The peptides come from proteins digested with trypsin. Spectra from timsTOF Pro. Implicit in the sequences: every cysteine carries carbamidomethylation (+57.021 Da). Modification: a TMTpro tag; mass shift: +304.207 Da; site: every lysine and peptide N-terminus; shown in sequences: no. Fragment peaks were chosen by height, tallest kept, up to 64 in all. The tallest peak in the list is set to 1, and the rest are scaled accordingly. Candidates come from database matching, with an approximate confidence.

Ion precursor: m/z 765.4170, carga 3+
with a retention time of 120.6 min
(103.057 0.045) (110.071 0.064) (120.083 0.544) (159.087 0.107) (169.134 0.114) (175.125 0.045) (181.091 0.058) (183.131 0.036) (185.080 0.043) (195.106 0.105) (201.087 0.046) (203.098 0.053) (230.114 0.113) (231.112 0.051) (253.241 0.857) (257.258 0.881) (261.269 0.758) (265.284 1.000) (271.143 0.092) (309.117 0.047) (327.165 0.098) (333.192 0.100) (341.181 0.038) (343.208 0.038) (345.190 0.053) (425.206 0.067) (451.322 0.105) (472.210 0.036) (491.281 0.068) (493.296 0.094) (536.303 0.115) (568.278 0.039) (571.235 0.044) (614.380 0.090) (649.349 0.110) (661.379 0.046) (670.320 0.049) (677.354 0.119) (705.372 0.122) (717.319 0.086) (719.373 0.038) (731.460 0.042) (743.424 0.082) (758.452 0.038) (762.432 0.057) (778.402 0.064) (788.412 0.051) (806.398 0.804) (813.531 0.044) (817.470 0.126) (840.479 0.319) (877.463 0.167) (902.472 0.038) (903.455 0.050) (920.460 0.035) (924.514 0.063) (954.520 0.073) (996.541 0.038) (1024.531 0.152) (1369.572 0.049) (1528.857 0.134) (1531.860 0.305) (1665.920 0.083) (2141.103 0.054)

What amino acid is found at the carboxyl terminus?
Lysine (K)

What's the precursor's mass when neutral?
Using (m/z − 1.00728) × 3, the mass is 2293.229 Da.

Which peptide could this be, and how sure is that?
{"GEWEPPVIQNPEYK": 0.99}

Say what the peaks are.
806.398 → b4
840.479 → y4
677.354 → b3
451.322 → y1
614.380 → y2
743.424 → y3
954.520 → y5
491.281 → b2
778.402 → a4
903.455 → b5
902.472 → y12 2+